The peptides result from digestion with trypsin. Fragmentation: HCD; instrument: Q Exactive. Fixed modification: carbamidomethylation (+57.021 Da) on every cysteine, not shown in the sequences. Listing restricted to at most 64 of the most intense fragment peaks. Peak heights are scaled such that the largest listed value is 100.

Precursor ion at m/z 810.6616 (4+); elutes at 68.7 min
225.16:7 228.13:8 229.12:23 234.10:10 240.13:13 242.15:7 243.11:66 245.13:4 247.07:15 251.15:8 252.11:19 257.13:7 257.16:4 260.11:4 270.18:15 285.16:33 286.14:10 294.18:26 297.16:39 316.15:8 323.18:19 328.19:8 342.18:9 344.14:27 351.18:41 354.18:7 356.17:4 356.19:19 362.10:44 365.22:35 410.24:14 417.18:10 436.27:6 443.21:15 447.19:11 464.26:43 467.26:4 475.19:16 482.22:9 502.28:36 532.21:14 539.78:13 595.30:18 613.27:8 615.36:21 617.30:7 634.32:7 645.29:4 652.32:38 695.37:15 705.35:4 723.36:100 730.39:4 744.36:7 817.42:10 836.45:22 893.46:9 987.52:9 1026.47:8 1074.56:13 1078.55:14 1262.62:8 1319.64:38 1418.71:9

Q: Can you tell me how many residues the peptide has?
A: Number of residues: 33.

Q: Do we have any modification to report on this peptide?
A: No modifications to list.

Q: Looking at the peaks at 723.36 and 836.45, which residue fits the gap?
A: The match is leucine or isoleucine (L/I): gap 113.09, residue mass 113.08.

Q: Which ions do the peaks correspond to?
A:
ion	m/z
int. AVG	228.13
int. DL	229.12
b3-H2O	234.10
int. GAI	242.15
int. GNA	243.11
int. IM	245.13
int. MD	247.07
int. LH	251.15
b3	252.11
int. MGA	260.11
int. GVI	270.18
int. IGN	285.16
y2	294.18
int. LSD	316.15
a4	323.18
int. DLV	328.19
int. GNAV	342.18
int. DDL	344.14
b4	351.18
int. HAF	356.17
int. AIGN	356.19
int. MDD	362.10
y3	365.22
int. GLMD	417.18
a5	436.27
int. DDLV	443.21
b5	464.26
int. LMDD	475.19
y4	502.28
b12++	539.78
b6	595.30
y5	615.36
b7-H2O	634.32
b7	652.32
a8	695.37
b8-H2O	705.35
b8	723.36
y6	730.39
y7	817.42
b9	836.45
b10	893.46
y9	987.52
y10	1074.56
b12	1078.55
y12	1262.62
y13	1319.64
y14	1418.71

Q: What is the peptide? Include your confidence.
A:
  HGGVIMGAIGNAVGLMDDLVGGMSGLSDLHAFK	high

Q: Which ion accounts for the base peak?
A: What appears at m/z 723.36 is b8, namely the first 8 residues (HGGVIMGA), charge 1+.

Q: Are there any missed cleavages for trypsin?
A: Zero missed sites.

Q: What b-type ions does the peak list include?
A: b3, b4, b5, b6, b7, b8, b9, b10 and b12.